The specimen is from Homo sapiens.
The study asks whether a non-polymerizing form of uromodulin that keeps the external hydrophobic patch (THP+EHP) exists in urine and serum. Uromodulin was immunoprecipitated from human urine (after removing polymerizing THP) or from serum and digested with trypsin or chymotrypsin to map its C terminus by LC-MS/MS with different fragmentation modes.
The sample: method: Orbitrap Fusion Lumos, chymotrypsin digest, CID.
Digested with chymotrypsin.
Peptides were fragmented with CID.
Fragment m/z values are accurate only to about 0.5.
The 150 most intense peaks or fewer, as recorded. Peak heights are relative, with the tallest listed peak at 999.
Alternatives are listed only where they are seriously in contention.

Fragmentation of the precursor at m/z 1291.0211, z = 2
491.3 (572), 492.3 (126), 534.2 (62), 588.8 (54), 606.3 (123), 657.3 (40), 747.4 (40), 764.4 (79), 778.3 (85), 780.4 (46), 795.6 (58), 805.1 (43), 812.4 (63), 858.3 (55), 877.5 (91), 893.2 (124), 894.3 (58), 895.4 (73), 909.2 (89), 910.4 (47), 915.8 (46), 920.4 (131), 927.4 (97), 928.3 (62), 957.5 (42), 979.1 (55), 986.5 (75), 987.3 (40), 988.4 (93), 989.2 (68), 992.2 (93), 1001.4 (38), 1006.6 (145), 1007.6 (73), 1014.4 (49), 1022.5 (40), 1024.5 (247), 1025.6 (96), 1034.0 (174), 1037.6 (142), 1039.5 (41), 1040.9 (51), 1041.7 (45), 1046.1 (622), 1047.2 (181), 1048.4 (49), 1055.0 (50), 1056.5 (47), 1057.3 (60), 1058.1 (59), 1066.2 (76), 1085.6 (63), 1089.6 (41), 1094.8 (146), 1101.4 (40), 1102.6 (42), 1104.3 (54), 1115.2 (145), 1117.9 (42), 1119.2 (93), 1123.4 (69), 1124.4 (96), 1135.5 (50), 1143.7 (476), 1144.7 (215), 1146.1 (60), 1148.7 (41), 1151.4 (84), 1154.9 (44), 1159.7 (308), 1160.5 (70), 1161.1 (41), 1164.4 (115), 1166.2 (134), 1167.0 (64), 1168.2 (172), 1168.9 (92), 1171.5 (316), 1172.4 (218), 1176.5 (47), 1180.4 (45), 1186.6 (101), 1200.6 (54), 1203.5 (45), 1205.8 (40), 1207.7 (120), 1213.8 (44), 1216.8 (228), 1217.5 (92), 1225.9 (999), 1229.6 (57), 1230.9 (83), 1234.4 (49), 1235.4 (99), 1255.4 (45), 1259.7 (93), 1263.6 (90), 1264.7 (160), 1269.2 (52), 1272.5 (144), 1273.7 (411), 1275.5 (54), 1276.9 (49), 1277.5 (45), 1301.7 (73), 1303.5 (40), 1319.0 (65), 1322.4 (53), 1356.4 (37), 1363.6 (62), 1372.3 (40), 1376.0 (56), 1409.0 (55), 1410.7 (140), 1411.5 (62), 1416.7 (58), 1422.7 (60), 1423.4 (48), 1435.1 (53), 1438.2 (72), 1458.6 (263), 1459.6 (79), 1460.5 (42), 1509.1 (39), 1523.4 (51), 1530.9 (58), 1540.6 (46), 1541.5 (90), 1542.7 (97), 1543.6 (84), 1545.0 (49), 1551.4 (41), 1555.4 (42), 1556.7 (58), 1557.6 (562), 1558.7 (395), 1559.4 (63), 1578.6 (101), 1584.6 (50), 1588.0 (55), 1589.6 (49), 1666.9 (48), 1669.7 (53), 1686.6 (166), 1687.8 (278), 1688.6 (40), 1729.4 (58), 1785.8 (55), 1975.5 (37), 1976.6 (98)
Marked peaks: {"491.3": "y4", "492.3": "y4 iso1", "606.3": "y5", "657.3": "b6-H2O", "812.4": "b7", "895.4": "y7", "927.4": "b8", "928.3": "b8 iso1", "988.4": "b16++", "1024.5": "y8", "1025.6": "y8 iso1", "1046.1": "b17++", "1056.5": "b9", "1123.4": "y9", "1171.5": "b10", "1172.4": "b10 iso1", "1225.9": "b20++", "1255.4": "b11-NH3", "1272.5": "b11", "1410.7": "y11", "1458.6": "b12", "1459.6": "b12 iso1", "1540.6": "b13-NH3", "1557.6": "b13", "1558.7": "b13 iso1", "1669.7": "b14-NH3", "1686.6": "b14"}
Best hit: GKNTC[Carbamidomethyl]NHDEDTWVEC[Carbamidomethyl]EDPFDL - very high, 99%
Elemental formula: C107H153N29O42S2
Bonds covered: 11 of 20
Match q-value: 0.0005
Source protein: CD5 antigen-like (CD5L, O43866)
Organism: Homo sapiens
Neutral mass: 2580.028 Da
Residues whose order the peaks leave open: G1-H7, C15-E16, P18-D20